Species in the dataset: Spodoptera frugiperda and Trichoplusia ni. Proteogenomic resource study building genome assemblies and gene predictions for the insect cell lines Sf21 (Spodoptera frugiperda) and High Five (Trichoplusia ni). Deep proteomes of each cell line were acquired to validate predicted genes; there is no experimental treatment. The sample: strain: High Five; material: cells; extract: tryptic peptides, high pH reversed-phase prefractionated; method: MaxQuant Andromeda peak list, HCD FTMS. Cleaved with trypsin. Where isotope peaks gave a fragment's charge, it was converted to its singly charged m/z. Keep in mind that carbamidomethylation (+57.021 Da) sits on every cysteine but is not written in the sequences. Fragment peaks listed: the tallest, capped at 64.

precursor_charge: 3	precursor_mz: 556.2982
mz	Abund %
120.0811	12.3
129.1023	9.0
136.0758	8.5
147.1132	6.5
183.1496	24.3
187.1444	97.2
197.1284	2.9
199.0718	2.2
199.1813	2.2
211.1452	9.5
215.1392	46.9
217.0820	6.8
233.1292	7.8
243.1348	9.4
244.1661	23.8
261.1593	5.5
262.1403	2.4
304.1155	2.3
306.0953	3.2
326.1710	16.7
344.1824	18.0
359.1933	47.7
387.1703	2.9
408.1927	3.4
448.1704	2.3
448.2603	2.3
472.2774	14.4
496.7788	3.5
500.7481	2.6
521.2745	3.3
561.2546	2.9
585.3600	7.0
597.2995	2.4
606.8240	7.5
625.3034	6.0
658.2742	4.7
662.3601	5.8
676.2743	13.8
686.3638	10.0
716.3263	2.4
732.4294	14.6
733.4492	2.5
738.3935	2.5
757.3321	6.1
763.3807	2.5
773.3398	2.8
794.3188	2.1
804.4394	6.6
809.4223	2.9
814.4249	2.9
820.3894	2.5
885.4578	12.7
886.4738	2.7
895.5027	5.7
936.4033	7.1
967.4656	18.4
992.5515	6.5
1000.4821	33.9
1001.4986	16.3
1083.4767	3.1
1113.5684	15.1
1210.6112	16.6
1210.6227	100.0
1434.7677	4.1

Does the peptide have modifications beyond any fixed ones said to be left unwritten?
No, none.

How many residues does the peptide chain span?
The peptide has 15 residues.

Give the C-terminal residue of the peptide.
Lysine (K).

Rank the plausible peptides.
TIELPIDAQTHGFPK [99%]

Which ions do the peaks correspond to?
  120.0811 imm. F
  129.1023 y1-18
  147.1132 y1
  183.1496 internal-LP-28
  187.1444 a2
  197.1284 b2-18
  211.1452 internal-LP
  215.1392 b2
  243.1348 internal-IE
  244.1661 y2
  326.1710 b3-18
  344.1824 b3
  448.2603 y4
  500.7481 y9^2+
  597.2995 y11-17^2+
  662.3601 y12^2+
  686.3638 y6
  814.4249 y7
  885.4578 y8
  1000.4821 y9
  1113.5684 y10
  1210.6227 y11